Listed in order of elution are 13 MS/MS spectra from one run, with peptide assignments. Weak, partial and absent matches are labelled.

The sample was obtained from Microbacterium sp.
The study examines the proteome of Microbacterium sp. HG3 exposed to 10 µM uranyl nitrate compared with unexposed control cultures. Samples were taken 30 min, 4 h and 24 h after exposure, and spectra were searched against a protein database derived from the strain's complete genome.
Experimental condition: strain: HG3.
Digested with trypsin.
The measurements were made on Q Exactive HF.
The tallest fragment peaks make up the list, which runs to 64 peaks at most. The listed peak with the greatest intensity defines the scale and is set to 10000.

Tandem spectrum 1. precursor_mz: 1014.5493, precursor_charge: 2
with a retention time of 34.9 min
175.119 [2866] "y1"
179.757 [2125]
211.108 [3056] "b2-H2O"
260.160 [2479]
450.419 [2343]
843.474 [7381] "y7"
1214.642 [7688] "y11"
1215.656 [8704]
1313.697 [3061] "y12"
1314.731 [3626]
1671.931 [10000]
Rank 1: EVQPFLVANSVPEKGKER with an M+1 precursor (confidence 0.60) / anything else (confidence 0.40)
Neutral mass: 2027.084 Da (M+1 peak)

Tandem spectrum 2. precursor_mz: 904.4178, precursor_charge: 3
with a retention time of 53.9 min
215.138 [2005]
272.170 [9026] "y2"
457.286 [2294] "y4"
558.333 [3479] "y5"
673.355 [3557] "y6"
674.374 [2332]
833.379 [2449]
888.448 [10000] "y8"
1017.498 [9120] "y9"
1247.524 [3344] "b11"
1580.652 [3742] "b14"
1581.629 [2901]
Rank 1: IADEMESRADEFADLESQDTGKPR with an M+1 precursor (confidence 0.90)
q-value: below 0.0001
Neutral mass: 2710.232 Da (M+1 peak)

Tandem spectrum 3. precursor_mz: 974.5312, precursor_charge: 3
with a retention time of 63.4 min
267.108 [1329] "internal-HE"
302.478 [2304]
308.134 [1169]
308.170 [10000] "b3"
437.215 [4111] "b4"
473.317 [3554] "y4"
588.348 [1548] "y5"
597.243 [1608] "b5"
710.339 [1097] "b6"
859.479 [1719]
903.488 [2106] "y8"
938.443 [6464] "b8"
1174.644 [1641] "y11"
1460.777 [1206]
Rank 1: VAHEC(cam)ILDLRPLKEATGITVDDVAKR with an M+2 precursor (confidence 0.90)
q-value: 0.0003
Neutral mass: 2920.572 Da (M+2 peak)

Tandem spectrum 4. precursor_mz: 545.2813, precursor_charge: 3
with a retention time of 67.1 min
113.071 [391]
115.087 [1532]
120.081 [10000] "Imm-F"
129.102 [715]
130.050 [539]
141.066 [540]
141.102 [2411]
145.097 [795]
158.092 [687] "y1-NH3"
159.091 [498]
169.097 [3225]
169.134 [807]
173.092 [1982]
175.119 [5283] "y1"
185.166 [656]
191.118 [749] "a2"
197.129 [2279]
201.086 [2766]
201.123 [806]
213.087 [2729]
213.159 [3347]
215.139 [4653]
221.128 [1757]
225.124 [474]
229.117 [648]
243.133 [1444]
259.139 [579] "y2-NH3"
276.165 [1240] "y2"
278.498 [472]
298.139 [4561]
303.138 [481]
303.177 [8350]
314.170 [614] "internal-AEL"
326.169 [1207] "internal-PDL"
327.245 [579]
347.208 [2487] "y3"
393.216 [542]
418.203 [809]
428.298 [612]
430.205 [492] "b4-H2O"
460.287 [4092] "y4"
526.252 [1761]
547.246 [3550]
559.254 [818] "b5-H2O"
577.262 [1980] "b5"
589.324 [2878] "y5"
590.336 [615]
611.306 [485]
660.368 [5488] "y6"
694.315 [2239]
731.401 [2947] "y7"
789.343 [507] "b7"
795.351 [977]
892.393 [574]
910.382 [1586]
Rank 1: FAQTEPDLAAELATR with an M+1 precursor (confidence 0.99)
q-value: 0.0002
Neutral mass: 1632.822 Da (M+1 peak)

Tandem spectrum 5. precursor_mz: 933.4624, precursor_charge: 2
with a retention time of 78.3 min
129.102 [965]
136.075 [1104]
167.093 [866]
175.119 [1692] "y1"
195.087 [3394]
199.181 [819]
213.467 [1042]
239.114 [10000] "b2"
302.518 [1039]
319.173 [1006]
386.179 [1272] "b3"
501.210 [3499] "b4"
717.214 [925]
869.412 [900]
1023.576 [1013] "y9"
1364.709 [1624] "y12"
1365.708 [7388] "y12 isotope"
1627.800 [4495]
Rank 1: THFDPEDLAELVHSVR with an M+1 precursor (confidence 0.90)
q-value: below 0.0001
Neutral mass: 1864.910 Da (M+1 peak)

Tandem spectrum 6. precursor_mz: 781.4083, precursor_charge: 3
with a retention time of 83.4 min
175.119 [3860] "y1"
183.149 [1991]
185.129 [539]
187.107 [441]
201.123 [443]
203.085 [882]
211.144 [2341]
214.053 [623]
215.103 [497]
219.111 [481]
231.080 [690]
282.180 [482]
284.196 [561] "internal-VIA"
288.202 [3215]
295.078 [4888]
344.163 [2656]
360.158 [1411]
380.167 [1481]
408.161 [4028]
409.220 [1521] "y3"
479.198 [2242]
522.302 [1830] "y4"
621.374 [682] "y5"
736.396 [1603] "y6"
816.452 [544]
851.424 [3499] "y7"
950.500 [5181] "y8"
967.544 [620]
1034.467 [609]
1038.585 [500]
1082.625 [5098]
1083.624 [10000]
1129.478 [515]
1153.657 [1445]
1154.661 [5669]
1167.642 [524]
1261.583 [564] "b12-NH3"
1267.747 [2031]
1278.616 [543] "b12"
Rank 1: AKYSLMLNENGGIVDDVIAYR with an M+1 precursor (confidence 0.85) / anything else (confidence 0.15)
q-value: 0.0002
Neutral mass: 2341.203 Da (M+1 peak)

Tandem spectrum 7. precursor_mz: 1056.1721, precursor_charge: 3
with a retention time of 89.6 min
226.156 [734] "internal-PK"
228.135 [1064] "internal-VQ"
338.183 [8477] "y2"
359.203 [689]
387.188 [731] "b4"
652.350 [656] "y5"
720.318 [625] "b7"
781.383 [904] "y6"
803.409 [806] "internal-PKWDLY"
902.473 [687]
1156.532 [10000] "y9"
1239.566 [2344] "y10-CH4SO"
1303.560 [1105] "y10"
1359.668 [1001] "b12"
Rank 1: SIADGEFPKWDLYVQIM(ox)PYDEAKDYR with an M+1 precursor (confidence 0.90)
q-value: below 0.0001
Neutral mass: 3165.494 Da (M+1 peak)

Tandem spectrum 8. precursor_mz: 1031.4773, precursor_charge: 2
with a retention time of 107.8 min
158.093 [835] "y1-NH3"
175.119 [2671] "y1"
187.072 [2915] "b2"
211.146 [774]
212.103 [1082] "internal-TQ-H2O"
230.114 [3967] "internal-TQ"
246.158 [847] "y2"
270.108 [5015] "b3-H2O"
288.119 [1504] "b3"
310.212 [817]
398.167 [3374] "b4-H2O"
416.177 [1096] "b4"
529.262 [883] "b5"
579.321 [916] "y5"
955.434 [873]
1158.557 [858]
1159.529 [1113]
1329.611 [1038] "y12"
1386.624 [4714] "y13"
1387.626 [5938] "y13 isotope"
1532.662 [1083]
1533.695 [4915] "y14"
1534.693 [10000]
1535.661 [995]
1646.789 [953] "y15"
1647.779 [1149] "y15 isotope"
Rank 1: DATQIFGGN(deam)GFMNEFSVAR (confidence 0.65) / DATQIFGGNGFMN(deam)EFSVAR (confidence 0.20) / anything else (confidence 0.15)
The site of the modification is ambiguous.
Neutral mass: 2060.940 Da

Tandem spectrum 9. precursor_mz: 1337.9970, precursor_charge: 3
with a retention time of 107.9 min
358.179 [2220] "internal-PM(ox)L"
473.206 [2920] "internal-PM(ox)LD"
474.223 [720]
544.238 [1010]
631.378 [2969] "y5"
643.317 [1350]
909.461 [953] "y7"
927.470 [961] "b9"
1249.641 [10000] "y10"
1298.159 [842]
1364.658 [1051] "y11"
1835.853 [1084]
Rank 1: GVQPM(ox)LDAVVDYLPNPLDVGSIEAHDPKDYDTIIER with an M+1 precursor (confidence 0.55) / anything else (confidence 0.45)
Neutral mass: 4010.969 Da (M+1 peak)

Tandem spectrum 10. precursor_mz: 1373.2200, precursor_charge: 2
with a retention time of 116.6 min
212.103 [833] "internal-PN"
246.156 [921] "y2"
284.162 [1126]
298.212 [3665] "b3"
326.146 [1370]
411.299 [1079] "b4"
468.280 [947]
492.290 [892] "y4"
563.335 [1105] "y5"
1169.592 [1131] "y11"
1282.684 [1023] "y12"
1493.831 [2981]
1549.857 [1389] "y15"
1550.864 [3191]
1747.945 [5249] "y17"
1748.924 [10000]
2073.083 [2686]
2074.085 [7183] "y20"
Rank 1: AIILC(cam)TPNN(deam)PTGPIITSAEFAAFVAR (confidence 0.45) / AIILC(cam)TPN(deam)NPTGPIITSAEFAAFVAR (confidence 0.30) / AIILC(cam)TPNNPTGPIITSAEFAAFVAR with an M+1 precursor (confidence 0.10)
A deamidated peptide is hard to tell from a heavier isotope of the unmodified one.
Neutral mass: 2744.425 Da

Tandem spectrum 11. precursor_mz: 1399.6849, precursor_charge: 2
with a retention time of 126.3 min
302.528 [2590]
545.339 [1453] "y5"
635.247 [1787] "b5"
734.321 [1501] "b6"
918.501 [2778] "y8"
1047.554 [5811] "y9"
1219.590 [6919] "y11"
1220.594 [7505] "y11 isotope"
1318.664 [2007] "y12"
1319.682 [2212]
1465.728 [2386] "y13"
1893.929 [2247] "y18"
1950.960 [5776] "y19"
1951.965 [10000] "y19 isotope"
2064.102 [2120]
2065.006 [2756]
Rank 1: GDEWFVLGGGSNLFVGDEPFEGTVIR with an M+1 precursor (confidence 0.90)
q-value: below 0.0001
Neutral mass: 2797.355 Da (M+1 peak)

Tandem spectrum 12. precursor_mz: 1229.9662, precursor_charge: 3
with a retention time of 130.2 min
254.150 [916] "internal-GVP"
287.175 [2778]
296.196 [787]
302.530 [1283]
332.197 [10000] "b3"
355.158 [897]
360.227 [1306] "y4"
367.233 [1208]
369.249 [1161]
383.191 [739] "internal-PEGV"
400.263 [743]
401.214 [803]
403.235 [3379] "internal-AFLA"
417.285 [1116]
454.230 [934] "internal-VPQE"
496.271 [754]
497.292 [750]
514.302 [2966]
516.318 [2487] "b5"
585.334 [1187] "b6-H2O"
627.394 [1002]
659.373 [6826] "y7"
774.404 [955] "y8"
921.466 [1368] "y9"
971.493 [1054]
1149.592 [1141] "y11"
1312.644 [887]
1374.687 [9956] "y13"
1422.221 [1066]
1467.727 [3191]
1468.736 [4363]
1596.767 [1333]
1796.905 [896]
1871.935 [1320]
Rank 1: LAFLASLEPFLVQRDDNPEGVPQEVFDGIEAAAK with an M+2 precursor (confidence 0.55) / anything else (confidence 0.45)
Neutral mass: 3686.877 Da (M+2 peak)

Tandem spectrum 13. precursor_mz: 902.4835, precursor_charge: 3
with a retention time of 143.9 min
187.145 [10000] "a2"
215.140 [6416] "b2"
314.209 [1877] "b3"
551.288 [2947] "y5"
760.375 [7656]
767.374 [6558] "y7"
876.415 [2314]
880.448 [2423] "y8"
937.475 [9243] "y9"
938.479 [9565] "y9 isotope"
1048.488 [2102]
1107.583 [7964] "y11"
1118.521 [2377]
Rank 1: TIVEEANSLGAAVTAAVGLGITDFSAAR with an M+1 precursor (confidence 0.85) / anything else (confidence 0.15)
Neutral mass: 2704.429 Da (M+1 peak)